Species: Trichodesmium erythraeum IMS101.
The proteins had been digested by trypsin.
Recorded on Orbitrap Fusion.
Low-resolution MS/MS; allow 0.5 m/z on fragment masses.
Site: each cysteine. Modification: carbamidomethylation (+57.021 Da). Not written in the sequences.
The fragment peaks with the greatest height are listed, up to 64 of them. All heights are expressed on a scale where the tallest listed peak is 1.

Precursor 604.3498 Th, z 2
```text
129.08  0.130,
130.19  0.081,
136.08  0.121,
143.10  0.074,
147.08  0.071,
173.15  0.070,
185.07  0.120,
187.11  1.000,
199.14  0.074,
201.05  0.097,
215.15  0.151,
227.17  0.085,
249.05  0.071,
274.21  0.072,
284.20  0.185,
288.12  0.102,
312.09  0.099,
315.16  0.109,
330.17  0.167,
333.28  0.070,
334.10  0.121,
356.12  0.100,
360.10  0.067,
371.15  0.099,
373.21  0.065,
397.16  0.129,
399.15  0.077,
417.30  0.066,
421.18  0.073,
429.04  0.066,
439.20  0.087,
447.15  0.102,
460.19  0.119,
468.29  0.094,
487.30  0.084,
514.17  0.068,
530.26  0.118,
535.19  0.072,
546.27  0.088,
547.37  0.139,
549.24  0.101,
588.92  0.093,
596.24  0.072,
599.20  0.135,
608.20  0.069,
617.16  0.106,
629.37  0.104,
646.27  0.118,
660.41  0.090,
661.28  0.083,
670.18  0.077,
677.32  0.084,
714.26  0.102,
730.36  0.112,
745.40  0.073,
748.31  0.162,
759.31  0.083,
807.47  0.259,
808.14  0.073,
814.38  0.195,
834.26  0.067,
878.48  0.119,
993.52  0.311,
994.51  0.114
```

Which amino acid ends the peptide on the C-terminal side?
The residue is lysine (K).

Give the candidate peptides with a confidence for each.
{"TLDAFISTLVK": "99%"}

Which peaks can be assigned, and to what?
187.11 a2 | 993.52 y9 | 807.47 y7 | 330.17 b3 | 748.31 b7 | 215.15 b2 | 547.37 y5 | 129.08 y1-H2O | 878.48 y8 | 460.19 y4 | 530.26 b5-H2O or y5-NH3 | 994.51 y9 M+1 | 730.36 b7-H2O | 312.09 b3-H2O | 660.41 y6 | 274.21 y5++ | 147.08 y1 | 373.21 a4

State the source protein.
Thioredoxin domain (Tery_2011, Q113R5), residues 101 to 111.

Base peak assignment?
m/z 187.11 = a2; the first 2 residues (TL), charge 1+, minus CO.

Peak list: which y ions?
y1, y4, y5, y6, y7, y8 and y9.